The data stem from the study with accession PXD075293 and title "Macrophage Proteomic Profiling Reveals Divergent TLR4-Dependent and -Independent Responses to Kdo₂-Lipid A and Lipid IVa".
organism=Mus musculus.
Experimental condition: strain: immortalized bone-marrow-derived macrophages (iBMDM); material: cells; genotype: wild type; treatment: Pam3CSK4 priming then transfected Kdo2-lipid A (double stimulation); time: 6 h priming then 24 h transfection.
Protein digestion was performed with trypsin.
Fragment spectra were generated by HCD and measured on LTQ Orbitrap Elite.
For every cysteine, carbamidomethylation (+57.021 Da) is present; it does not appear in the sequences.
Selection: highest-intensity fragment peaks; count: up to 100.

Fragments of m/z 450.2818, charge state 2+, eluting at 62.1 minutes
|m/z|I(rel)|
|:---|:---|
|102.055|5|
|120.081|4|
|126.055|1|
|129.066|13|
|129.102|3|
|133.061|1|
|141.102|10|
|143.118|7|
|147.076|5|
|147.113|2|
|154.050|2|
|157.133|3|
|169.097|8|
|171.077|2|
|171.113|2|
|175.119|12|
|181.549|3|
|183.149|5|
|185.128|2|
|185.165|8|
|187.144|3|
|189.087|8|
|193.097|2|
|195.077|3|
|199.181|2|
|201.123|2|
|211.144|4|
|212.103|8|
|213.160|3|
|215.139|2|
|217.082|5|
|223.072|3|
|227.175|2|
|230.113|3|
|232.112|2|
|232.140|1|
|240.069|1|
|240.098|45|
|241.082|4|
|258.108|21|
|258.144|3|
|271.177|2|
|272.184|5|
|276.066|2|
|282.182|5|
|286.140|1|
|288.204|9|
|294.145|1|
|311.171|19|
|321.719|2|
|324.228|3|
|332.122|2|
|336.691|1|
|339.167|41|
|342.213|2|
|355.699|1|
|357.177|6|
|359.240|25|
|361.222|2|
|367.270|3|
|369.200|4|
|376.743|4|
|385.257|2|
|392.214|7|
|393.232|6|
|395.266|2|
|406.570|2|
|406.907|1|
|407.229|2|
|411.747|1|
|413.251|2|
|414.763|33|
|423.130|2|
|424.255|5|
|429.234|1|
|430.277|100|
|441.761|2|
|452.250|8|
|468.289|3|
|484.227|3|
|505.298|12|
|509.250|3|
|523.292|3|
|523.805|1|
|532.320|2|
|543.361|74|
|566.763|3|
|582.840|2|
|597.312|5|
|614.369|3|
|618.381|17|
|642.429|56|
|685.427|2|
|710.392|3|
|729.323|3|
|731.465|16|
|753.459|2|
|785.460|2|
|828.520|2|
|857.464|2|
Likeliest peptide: APLLIGSTK (0.99)
PTMs: none
Molecular formula: C41H74N10O12
Calculated mass: 898.5488 Da
Mass error: +0.3 ppm
Protein: Fatty acid synthase (Fasn, P19096)
Protein's organism: Mus musculus
Precursor neutral mass: 898.549 Da
Order not shown by the fragments: G6-T8
Ions assigned: 147.113 y1+; 392.214 y4+; 505.298 y5+; 618.381 y6+; 731.465 y7+; 828.520 y8+; 414.763 y8++; 169.097 b2+; 282.182 b3+; 395.266 b4+; 753.459 b8+; 129.102 y1-H2O+; 141.102 a2+; 367.270 a4+